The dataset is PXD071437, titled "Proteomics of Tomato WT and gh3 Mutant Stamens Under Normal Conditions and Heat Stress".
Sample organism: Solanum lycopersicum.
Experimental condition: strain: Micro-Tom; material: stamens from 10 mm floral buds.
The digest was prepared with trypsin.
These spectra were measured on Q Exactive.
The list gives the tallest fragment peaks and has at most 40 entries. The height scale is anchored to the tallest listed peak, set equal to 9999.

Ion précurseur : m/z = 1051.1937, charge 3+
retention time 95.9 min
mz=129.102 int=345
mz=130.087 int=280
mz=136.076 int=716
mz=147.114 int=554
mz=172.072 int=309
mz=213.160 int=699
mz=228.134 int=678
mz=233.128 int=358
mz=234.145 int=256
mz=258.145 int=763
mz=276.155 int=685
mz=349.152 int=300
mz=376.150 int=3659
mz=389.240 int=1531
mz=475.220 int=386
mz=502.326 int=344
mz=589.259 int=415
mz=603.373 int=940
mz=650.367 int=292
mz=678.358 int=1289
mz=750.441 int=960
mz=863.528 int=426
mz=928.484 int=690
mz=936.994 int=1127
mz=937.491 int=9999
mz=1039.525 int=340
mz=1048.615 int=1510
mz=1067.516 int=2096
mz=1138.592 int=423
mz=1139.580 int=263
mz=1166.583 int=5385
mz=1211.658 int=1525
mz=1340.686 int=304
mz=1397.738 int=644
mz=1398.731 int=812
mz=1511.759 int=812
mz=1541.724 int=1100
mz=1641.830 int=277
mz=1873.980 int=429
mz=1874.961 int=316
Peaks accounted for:
m/z 147.114: y1 +K
m/z 276.155: y2 +E
m/z 389.240: y3 +I
m/z 502.326: y4 +I
m/z 603.373: y5 +T
m/z 750.441: y6 +F
m/z 863.528: y7 +L
m/z 1048.615: y9 +GQ
m/z 1211.658: y10 +Y
m/z 1340.686: y11 +E
m/z 1397.738: y12 +G
m/z 1511.759: y13 +N
m/z 213.160: b2 +VL
m/z 678.358: b6
m/z 1067.516: b9 +PEY
m/z 1166.583: b10 +V
m/z 1541.724: b13 +PYD
m/z 129.102: y1-18
m/z 130.087: y1-17
m/z 258.145: y2-18
m/z 650.367: a6
m/z 1039.525: a9
m/z 1138.592: a10
m/z 172.072: int. NG
m/z 349.152: int. YGQ
m/z 376.150: int. PYD
m/z 475.220: int. VPYD
m/z 589.259: int. PYDVN
m/z 136.076: imm Y
m/z 1398.731: y12 13C
Call: VLAQEHPEYVPYDVNGEYGQLFTIIEK
Match confidence: 99%
Other contenders: nothing close
Modified residues: none
Calculated monoisotopic mass: 3150.5550 Da
Precursor mass error: +1.4 ppm
Explained intensity: 67%
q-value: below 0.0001
Protein: Nudix hydrolase domain-containing protein (A0A3Q7HQL1)
Protein positions: 176-202
Organism: Solanum lycopersicum
Residues the ladder does not order: V1-L2, A3-H6, P7-Y9, P11-D13, G19-Q20